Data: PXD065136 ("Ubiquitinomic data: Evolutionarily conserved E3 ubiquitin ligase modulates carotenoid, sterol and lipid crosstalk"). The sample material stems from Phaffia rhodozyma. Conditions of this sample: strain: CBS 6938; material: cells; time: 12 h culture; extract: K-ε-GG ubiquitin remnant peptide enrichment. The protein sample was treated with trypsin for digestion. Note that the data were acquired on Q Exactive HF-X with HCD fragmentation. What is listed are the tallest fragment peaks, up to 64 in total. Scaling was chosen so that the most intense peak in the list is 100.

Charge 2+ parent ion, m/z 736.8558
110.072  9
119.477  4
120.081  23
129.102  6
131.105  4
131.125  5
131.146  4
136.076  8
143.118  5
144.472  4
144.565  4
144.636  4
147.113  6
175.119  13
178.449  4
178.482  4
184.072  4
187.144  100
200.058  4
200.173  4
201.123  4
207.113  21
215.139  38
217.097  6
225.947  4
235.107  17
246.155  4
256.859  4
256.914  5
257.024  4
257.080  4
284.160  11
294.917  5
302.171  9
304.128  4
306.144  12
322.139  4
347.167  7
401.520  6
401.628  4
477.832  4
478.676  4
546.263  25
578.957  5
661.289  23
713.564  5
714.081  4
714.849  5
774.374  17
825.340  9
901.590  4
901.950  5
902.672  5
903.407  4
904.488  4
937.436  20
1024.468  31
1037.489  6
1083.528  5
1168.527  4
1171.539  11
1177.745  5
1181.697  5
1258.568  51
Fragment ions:
a2	187.144
y11	1258.568
b2	215.139
y9	1024.468
y5	546.263
y6	661.289
immonium F	120.081
y8	937.436
y7	774.374
y1	175.119
y10	1171.539
b3-18	284.160
b3	302.171
immonium Y	136.076
y3	347.167
internal SFS-18	304.128
internal IS	201.123
internal SFS	322.139
Rank 1: TISFSYIDAQGDR (firm)
Precursor error: +1.8 ppm
Explained intensity: 61%
Cleavages seen: 9 of 12
Protein: Phox/Bem1p (A0A0F7SRK4)
Protein positions: 53-65
Order not shown by the fragments: T1-I2, A9-Q10, G11-D12
Probable second peptide in the scan: SFAMVLC[+57.0215]ATSSDGK (2+, m/z 737.34): y1 147.113, b2 235.107, b3 306.144, y8 825.340, y10 1037.489, y11 1168.527